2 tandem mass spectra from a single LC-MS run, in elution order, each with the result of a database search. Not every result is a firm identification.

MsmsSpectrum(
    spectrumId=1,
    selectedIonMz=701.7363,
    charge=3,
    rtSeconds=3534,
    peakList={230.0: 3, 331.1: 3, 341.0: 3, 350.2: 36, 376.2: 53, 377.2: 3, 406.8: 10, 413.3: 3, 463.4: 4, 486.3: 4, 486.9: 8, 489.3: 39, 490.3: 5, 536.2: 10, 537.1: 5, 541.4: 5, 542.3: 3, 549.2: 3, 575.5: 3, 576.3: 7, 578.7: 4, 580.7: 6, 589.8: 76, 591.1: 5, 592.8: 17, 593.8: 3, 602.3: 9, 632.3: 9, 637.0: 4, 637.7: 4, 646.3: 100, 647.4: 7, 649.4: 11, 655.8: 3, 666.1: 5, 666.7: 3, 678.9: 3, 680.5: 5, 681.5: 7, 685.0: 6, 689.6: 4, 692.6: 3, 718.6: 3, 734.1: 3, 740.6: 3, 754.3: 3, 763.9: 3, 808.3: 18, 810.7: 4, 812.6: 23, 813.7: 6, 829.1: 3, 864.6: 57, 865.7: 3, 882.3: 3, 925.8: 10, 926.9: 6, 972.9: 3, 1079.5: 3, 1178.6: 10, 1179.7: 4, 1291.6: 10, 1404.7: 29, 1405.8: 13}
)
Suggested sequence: [+229.1629]-FTLWGLETIPGPDAK[+229.1629]
Match confidence: tentative
Alternative assignments: nothing close
Ions assigned: y1 at 376.2, b8^2+ at 589.8, b9-18^2+ at 637.0, b9^2+ at 646.3, b13^2+ at 829.1

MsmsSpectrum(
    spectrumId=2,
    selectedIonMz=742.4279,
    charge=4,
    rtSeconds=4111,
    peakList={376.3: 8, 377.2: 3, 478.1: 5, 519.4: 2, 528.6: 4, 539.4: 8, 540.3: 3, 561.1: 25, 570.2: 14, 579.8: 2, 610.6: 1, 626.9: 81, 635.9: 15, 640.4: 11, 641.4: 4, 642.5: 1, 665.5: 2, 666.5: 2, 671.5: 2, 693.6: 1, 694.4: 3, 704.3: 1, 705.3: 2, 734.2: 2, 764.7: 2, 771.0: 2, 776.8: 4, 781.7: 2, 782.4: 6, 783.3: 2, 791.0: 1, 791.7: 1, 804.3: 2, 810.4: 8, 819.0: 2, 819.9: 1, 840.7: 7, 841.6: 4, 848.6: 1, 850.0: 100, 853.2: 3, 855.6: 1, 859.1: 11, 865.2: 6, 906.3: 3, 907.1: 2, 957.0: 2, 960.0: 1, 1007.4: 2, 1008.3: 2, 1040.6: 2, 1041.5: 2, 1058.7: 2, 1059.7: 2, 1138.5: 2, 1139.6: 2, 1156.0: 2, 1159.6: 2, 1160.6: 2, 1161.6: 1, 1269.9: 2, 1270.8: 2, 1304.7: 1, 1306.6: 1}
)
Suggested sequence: [+229.1629]-LQVGEVVTTIPTIGFNVETVTYK[+229.1629]
Match confidence: fairly confident
Alternative assignments: nothing close
Modified residues: a TMT 6/10/11-plex tag on the N-terminus and a TMT 6/10/11-plex tag on K23
Calculated mass: 2965.6782 Da
Ions assigned: y1 at 376.3, y1 iso1 at 377.2, y2 at 539.4, y2 iso1 at 540.3, b10^2+ at 635.9, y3 at 640.4, y3 iso1 at 641.4, y14^2+ at 906.3

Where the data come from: Organism(s): Homo sapiens. The study evaluates how the choice of heating temperatures affects the sensitivity of the proteome integral solubility alteration (PISA) thermal shift assay. Human cell line lysate was treated with a ligand (here 10 mM NAD) or control, heated at selected temperatures (52 and 54 °C), and the soluble fractions were compared by TMT-based quantitative proteomics. Sample details: material: cell line lysate. Digestion: trypsin. Mass spectrometer Orbitrap Fusion, fragmentation CID. Fragment masses are of low resolution, good to about 0.5 m/z.